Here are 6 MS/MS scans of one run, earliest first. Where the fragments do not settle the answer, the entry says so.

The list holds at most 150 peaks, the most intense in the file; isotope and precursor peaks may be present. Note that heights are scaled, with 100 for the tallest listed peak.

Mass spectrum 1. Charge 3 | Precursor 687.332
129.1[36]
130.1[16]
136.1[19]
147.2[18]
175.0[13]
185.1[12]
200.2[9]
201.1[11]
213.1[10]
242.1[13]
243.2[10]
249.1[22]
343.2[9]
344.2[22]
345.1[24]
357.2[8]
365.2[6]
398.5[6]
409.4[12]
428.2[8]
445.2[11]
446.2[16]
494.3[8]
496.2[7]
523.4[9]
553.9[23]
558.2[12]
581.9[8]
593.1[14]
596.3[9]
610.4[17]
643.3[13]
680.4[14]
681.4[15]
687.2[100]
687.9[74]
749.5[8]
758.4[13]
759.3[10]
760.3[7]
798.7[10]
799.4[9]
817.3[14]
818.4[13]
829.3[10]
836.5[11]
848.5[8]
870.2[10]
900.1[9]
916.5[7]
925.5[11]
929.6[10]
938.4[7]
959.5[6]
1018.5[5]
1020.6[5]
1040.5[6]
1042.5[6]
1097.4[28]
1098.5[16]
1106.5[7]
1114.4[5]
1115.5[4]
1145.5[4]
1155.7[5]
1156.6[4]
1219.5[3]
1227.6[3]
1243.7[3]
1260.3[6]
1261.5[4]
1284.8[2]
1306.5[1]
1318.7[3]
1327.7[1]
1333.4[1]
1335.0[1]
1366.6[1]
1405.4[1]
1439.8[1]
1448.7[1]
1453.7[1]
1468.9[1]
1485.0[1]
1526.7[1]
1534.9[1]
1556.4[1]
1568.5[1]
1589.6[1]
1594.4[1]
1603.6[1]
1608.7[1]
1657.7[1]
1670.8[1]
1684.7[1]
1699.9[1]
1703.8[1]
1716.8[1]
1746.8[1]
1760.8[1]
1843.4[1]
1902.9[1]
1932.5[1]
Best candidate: TTGEHEVN[Deamidated]FQVHSEVFAK 0.75; alternatively TTGEHEVNFQ[Deamidated]VHSEVFAK 0.20
Precursor neutral mass: 2058.974 Da
Labelled peaks for the first candidate:
* 147.2 = y_1
* 365.2 = y_3
* 593.1 = y_5
* 680.4 = y_6
* 817.3 = y_7
* 409.4 = y_7^2
* 916.5 = y_8
* 596.3 = y_10^2
* 1306.5 = y_11
* 1534.9 = y_13
* 836.5 = y_14^2
* 558.2 = y_14^3
* 929.6 = y_16^2
* 1243.7 = b_11
* 798.7 = b_14^2
* 848.5 = b_15^2
* 129.1 = y_1-H2O
* 200.2 = y_2-H2O
* 201.1 = y_2-NH3
* 446.2 = y_4-H2O
* 185.1 = b_2-H2O
* 242.1 = b_3-H2O
* 175.0 = a_2
* 681.4 = parent-H2O^3

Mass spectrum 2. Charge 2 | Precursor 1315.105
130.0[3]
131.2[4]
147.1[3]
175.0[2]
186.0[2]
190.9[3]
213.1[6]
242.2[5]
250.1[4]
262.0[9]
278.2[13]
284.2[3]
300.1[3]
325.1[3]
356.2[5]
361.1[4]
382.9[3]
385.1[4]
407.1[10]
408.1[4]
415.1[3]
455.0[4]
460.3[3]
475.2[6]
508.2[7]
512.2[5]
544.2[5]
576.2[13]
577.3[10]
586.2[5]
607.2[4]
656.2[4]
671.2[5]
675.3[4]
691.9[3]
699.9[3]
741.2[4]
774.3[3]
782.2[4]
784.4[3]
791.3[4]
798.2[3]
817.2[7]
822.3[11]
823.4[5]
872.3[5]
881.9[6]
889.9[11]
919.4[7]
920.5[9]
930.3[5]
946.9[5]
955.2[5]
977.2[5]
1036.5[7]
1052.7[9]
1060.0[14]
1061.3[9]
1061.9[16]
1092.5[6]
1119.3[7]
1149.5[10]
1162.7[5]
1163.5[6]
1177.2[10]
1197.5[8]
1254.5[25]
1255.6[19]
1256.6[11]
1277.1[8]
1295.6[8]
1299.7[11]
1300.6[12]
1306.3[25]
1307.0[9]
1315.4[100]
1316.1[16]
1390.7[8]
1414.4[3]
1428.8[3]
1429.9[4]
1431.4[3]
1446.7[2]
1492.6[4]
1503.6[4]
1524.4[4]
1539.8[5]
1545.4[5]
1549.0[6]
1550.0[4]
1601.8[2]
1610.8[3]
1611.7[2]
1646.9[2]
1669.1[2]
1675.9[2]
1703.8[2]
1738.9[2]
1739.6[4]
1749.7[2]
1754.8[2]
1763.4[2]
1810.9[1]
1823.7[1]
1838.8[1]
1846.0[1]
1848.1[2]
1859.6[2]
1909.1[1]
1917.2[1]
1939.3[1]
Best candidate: NYETPDAVEASQKGSN[Deamidated]DFVTNVDK 0.60; alternatively NYETPDAVEASQKGSNDFVTNVDK at M+1 0.20; alternatively NYETPDAVEASQ[Deamidated]KGSNDFVTNVDK 0.15
Precursor neutral mass: 2628.195 Da
Labelled peaks for the first candidate:
* 147.1 = y_1
* 262.0 = y_2
* 361.1 = y_3
* 475.2 = y_4
* 576.2 = y_5
* 675.3 = y_6
* 822.3 = y_7
* 1539.8 = y_14
* 1610.8 = y_15
* 1739.6 = y_16
* 1838.8 = y_17
* 1061.9 = y_20^2
* 278.2 = b_2
* 407.1 = b_3
* 508.2 = b_4
* 791.3 = b_7
* 130.0 = y_1-NH3
* 919.4 = y_8-H2O
* 774.3 = b_7-NH3
* 872.3 = b_8-H2O
* 250.1 = a_2
* 1149.5 = a_11
* 1052.7 = y_20-H2O^2 or y_9
* 1306.3 = parent-H2O^2
* 1307.0 = parent-NH3^2
* 408.1 = b_3+i
* 823.4 = y_7+i
* 1611.7 = y_15+i

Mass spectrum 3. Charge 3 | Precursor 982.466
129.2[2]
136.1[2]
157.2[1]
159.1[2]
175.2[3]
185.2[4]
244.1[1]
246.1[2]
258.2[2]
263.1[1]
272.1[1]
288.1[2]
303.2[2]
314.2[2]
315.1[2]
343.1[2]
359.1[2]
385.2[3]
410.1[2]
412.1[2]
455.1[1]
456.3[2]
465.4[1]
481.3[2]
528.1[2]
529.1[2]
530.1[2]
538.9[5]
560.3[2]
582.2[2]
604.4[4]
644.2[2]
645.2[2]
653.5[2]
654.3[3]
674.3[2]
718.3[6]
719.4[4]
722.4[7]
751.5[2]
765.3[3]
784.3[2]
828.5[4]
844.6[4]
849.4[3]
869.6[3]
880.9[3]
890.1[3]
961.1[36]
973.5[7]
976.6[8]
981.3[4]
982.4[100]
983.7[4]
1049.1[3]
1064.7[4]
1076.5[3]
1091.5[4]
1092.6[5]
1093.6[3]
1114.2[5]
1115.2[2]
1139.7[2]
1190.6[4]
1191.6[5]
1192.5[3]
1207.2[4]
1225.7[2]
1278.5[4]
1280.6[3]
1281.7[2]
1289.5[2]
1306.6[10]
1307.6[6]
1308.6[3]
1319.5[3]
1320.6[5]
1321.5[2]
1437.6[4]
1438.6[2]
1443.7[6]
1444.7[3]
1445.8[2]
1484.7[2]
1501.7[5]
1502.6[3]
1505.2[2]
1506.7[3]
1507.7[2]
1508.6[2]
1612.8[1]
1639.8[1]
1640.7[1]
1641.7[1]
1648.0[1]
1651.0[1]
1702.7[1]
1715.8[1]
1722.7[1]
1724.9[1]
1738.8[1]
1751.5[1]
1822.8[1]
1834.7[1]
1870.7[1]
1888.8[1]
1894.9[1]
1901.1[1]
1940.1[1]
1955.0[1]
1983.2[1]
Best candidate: MRHYEIVFMVHPDQSEQVPGM[Oxidation]IER at M+1 0.45; alternatively MRHYEIVFMVHPDQ[Deamidated]SEQVPGM[Oxidation]IER 0.20; alternatively MRHYEIVFMVHPDQSEQ[Deamidated]VPGM[Oxidation]IER 0.20; alternatively other 0.15
Precursor neutral mass: 2944.376 Da (M+1 peak)
Labelled peaks for the first candidate:
* 175.2 = y_1
* 718.3 = y_6
* 1501.7 = y_13
* 751.5 = y_13^2
* 869.6 = y_15^2
* 288.1 = b_2
* 359.1 = b_5^2
* 465.4 = b_7^2
* 1076.5 = b_8
* 538.9 = b_8^2
* 604.4 = b_9^2
* 1306.6 = b_10
* 654.3 = b_10^2
* 1443.7 = b_11
* 722.4 = b_11^2
* 828.5 = b_13^2
* 1064.7 = b_17^2
* 1114.2 = b_18^2
* 157.2 = y_1-H2O
* 1484.7 = y_13-NH3
* 1049.1 = y_18-H2O^2
* 1190.6 = b_9-NH3
* 560.3 = a_4
* 136.1 = Imm-Y
* 1307.6 = b_10+i
* 1444.7 = b_11+i
* 1502.6 = y_13+i

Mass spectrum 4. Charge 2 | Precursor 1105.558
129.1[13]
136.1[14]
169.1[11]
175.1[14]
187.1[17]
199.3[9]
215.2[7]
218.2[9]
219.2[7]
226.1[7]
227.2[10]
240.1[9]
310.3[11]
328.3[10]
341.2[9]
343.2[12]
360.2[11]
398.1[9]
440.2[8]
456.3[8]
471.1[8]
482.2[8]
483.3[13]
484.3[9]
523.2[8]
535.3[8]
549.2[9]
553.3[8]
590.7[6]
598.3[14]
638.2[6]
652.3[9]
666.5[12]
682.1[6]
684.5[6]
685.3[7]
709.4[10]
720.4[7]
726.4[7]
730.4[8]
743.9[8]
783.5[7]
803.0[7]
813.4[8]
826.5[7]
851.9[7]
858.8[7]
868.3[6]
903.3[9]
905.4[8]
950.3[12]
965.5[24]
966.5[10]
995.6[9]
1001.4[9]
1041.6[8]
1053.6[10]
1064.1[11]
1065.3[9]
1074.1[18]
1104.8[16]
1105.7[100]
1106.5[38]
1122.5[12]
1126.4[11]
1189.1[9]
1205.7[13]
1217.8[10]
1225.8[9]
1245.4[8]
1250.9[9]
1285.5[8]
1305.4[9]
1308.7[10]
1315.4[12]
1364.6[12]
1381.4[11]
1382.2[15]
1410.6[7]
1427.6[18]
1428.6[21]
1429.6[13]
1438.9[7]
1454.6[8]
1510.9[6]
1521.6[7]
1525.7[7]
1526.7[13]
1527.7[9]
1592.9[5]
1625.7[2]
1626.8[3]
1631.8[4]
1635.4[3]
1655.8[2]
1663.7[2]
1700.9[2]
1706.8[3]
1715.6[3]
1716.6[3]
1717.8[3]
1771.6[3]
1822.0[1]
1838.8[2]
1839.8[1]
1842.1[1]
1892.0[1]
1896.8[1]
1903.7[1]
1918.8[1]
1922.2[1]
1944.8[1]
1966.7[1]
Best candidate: IITIGSVVGTM[Oxidation]GNGGQAN[Deamidated]YAAAK 0.80; alternatively IITIGSVVGTM[Oxidation]GN[Deamidated]GGQANYAAAK 0.20
Precursor neutral mass: 2209.101 Da
Labelled peaks for the first candidate:
* 218.2 = y_2
* 360.2 = y_4
* 523.2 = y_5
* 638.2 = y_6
* 709.4 = y_7
* 1065.3 = y_11
* 1122.5 = y_12
* 1427.6 = y_15
* 1526.7 = y_16
* 1625.7 = y_17
* 813.4 = y_17^2
* 227.2 = b_2
* 328.3 = b_3
* 684.5 = b_7
* 783.5 = b_8
* 1922.2 = b_20
* 129.1 = y_1-H2O
* 1410.6 = y_15-NH3
* 1966.7 = y_21-NH3
* 310.3 = b_3-H2O
* 666.5 = b_7-H2O
* 1903.7 = b_20-H2O
* 199.3 = a_2
* 136.1 = Imm-Y
* 1527.7 = y_16+i

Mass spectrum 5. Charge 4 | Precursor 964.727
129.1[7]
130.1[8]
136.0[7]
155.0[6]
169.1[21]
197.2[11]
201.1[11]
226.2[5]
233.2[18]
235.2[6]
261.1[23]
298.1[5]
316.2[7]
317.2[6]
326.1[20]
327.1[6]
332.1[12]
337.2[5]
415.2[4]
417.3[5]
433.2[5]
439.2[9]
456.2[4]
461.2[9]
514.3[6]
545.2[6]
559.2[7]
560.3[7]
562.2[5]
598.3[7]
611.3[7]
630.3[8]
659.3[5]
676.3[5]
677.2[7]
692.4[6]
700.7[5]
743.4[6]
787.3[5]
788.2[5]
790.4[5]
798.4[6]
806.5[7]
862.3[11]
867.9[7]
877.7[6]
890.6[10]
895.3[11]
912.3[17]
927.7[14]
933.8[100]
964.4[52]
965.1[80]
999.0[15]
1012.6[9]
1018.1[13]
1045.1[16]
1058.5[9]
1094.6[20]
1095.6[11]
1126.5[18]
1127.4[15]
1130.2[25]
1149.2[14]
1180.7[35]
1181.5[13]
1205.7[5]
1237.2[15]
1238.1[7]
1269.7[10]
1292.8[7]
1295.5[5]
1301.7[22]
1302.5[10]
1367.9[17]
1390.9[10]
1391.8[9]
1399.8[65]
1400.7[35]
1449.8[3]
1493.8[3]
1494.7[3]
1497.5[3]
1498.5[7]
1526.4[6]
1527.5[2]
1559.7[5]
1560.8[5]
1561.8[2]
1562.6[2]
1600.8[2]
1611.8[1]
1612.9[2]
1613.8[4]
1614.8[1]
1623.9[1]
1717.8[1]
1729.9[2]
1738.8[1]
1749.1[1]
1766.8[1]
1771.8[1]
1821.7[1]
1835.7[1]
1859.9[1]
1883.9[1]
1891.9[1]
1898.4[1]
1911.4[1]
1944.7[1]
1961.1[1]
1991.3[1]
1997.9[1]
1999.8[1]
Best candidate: FLAETDQGPVPVEITAVEDDHVVVD[Dehydrated]GNHM[Oxidation]LAGQNLK 0.70; alternatively FLAETDQGPVPVEITAVED[Dehydrated]DHVVVDGNHM[Oxidation]LAGQNLK 0.05; alternatively FLAETDQGPVPVEITAVEDD[Dehydrated]HVVVDGNHM[Oxidation]LAGQNLK 0.05; alternatively other 0.20
Precursor neutral mass: 3854.879 Da
Labelled peaks for the first candidate:
* 559.2 = y_5
* 630.3 = y_6
* 743.4 = y_7
* 890.6 = y_8
* 514.3 = y_9^2
* 1295.5 = y_12
* 1493.8 = y_14
* 1729.9 = y_16
* 1045.1 = y_19^2
* 1094.6 = y_20^2
* 1130.2 = y_21^2
* 1180.7 = y_22^2
* 1301.7 = y_24^2
* 1399.8 = y_26^2
* 933.8 = y_26^3
* 999.0 = y_28^3
* 1526.4 = y_29^2
* 1018.1 = y_29^3
* 261.1 = b_2
* 332.1 = b_3
* 461.2 = b_4
* 562.2 = b_5
* 677.2 = b_6
* 862.3 = b_8
* 1058.5 = b_10
* 1613.8 = b_30^2
* 129.1 = y_1-H2O
* 130.1 = y_1-NH3
* 895.3 = y_25-H2O^3
* 1390.9 = y_26-H2O^2
* 927.7 = y_26-H2O^3
* 659.3 = b_6-H2O
* 233.2 = a_2
* 1237.2 = y_23^2 or y_35^3
* 1494.7 = y_14+i

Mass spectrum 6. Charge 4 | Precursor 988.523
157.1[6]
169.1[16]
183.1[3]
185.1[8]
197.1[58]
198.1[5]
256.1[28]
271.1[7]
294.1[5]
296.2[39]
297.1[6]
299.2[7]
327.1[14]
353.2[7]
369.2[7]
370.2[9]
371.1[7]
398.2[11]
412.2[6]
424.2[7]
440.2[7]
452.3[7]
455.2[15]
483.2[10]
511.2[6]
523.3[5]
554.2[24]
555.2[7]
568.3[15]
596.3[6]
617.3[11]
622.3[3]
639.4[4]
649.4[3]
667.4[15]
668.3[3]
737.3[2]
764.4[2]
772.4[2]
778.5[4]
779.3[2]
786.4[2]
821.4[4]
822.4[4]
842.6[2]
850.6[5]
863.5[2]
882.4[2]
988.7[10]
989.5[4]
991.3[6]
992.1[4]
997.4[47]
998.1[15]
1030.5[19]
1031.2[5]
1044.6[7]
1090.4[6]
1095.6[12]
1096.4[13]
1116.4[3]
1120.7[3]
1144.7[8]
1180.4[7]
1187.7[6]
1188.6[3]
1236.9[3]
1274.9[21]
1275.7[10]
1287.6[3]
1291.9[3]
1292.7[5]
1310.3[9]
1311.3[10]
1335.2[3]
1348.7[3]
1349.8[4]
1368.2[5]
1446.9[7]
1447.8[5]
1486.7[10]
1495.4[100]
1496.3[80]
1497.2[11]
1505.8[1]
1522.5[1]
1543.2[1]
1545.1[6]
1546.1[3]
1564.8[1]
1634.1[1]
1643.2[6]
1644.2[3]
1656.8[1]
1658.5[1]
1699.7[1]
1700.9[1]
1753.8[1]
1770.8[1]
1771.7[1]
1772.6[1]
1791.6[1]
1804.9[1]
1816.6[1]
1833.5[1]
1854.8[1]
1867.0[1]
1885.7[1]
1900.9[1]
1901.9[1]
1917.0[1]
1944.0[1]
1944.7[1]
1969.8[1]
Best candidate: AIAIAAGVPVVPGTDSPISSLHE[Methyl]AHEFSNTFGFPIIFK 0.15; alternatively AIAIAAGVPVVPGTD[Methyl]SPISSLHEAHEFSNTFGFPIIFK 0.10; alternatively AIAIAAGVPVVPGTDSPISSLHEAHE[Methyl]FSNTFGFPIIFK 0.05; alternatively other 0.70
Precursor neutral mass: 3950.063 Da
Labelled peaks for the first candidate:
* 294.1 = y_2
* 617.3 = y_5
* 821.4 = y_7
* 842.6 = y_14^2
* 1310.3 = y_23^2
* 1446.9 = y_26^2
* 1495.4 = y_27^2
* 997.4 = y_27^3
* 1030.5 = y_28^3
* 1095.6 = y_30^3
* 185.1 = b_2
* 256.1 = b_3
* 369.2 = b_4
* 440.2 = b_5
* 511.2 = b_6
* 568.3 = b_7
* 667.4 = b_8
* 863.5 = b_10
* 649.4 = b_8-H2O
* 157.1 = a_2
* 412.2 = a_5
* 483.2 = a_6
* 639.4 = a_8
* 668.3 = b_8+i

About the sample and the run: Protease: trypsin. Fragmentation was carried out by HCD, with Orbitrap Fusion as the instrument. Low-resolution MS/MS; allow 0.5 m/z on fragment masses.